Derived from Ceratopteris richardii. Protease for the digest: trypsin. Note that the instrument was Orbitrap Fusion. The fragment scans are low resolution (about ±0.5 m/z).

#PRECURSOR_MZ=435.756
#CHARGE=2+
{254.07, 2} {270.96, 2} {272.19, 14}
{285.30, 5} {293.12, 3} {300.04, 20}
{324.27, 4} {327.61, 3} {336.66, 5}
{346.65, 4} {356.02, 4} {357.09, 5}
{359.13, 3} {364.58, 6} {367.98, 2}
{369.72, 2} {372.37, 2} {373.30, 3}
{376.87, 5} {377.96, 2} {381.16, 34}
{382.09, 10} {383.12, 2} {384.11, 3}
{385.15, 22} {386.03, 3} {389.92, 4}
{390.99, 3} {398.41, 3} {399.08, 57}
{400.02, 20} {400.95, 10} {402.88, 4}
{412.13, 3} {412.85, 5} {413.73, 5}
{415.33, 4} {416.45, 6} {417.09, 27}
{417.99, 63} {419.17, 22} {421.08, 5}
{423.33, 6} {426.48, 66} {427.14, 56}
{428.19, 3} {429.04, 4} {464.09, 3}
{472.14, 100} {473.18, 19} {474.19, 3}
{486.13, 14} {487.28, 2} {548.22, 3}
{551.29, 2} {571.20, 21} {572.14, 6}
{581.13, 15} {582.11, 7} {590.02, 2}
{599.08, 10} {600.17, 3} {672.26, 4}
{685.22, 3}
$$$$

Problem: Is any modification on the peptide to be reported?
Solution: Negative.

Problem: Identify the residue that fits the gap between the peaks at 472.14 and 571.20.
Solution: Observed 99.06, residue mass 99.07, matched to valine (V).

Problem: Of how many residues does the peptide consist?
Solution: The peptide has 8 residues.

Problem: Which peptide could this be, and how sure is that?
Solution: {"LEGVSIPR": "fairly confident"}

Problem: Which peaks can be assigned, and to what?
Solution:
472.14 → y4
426.48 → p-H2O++
399.08 → b4
381.16 → b4-H2O
385.15 → y3
571.20 → y5
400.02 → b4 13C
300.04 → b3
473.18 → y4 13C
581.13 → b6-H2O
272.19 → y2 or a3
486.13 → b5
382.09 → b4-H2O 13C
599.08 → b6
582.11 → b6-H2O 13C
572.14 → y5 13C
386.03 → y3 13C
600.17 → b6 13C
254.07 → y2-H2O
487.28 → b5 13C

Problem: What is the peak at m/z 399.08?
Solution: m/z 399.08: b4, the first 4 residues (LEGV), charge 1+.